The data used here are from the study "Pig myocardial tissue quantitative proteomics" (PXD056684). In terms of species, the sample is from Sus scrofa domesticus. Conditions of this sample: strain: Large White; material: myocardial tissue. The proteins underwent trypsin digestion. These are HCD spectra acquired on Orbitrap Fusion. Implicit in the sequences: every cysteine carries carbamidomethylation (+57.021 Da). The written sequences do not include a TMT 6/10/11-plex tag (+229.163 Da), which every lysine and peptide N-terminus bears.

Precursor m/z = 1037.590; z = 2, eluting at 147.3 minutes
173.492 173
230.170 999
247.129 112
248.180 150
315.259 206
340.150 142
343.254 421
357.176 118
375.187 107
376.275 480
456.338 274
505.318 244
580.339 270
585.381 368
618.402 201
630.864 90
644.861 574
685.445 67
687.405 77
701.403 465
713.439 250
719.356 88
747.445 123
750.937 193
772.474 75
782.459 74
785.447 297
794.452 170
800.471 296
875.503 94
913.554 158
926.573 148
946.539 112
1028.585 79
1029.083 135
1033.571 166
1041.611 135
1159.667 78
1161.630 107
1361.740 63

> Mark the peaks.
ion	m/z
y1 +K	376.275
y2 +E	505.318
y3 +I	618.402
y4 +E	747.445
y5 +Q	875.503
y6 +A	946.539
y7 +S	1033.571
y8 +Q	1161.630
y10 +SI	1361.740
b1 +L	343.254
b2 +L	456.338
b3 +E	585.381
b4 +Q	713.439
b5 +S	800.471
b6 +I	913.554
b7 +Q	1041.611
b5-H2O	782.459
a1	315.259
a4	685.445
a5	772.474
parent-H2O²⁺	1028.585
parent-NH3²⁺	1029.083
tag ion	230.170

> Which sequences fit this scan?
LLEQSIQSAQEIEK [confident, 99%]

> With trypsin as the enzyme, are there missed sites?
It has none.

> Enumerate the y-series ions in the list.
y1, y2, y3, y4, y5, y6, y7, y8 and y10.